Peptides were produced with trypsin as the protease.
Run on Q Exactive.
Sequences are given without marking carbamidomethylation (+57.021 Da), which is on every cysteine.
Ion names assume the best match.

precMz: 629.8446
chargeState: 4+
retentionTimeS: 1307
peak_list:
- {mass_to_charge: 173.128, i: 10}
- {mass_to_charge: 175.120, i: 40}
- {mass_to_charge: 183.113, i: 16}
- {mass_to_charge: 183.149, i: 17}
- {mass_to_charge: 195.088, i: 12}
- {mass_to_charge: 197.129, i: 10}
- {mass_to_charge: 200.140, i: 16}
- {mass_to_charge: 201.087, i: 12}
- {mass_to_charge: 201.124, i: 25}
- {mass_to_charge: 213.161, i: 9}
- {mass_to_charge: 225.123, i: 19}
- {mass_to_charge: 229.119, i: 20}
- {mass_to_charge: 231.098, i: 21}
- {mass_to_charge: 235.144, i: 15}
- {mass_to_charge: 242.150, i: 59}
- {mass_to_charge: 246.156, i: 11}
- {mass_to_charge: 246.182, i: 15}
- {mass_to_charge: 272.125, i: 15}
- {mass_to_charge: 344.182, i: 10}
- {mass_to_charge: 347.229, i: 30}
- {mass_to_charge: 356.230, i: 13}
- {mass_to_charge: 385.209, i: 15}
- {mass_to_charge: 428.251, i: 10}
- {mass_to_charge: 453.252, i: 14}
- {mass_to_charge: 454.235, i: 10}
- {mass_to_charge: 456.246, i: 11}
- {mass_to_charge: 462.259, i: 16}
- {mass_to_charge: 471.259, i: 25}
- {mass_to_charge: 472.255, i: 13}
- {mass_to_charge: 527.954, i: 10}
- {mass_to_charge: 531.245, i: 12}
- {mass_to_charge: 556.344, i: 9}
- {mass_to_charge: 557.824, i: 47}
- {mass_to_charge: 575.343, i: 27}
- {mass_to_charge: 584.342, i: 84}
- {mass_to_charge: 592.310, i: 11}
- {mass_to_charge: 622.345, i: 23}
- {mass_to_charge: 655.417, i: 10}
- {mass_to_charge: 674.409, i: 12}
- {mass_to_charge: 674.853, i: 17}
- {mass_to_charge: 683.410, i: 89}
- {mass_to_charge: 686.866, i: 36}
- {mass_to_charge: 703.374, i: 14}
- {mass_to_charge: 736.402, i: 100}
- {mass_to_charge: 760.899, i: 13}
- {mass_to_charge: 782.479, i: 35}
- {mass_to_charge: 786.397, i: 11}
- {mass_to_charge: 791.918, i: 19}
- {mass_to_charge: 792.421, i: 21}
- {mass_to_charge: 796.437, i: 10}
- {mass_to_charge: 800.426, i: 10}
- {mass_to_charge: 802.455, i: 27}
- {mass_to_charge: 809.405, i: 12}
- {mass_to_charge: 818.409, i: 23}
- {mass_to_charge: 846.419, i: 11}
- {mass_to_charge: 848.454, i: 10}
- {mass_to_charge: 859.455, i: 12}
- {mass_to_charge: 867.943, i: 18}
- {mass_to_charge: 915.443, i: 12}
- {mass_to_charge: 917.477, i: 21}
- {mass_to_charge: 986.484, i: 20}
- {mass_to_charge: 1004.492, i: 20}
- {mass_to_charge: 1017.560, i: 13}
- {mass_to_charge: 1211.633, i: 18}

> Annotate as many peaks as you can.
246.182 [y2], 347.229 [y3], 462.259 [y4], 575.343 [y5], 674.409 [y6], 1017.560 [y9], 1211.633 [y11], 674.853 [y12++], 760.899 [y14++], 818.409 [y15++], 867.943 [y16++], 917.477 [y17++], 200.140 [b2], 356.230 [b4], 471.259 [b5], 584.342 [b6], 683.410 [b7], 782.479 [b8], 809.405 [y15-H2O++], 183.113 [b2-NH3], 454.235 [b5-NH3], 556.344 [a6], 655.417 [a7], 173.128 [int. TV-CO], 195.088 [int. HG], 201.124 [int. TV], 213.161 [int. LV], 229.119 [int. DL], 272.125 [int. GVD], 385.209 [int. GVDL], 456.246 [int. QVLD]

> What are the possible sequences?
1) KAGVDLVVVDTAHGHSQQVLDTVK	almost certain, 99%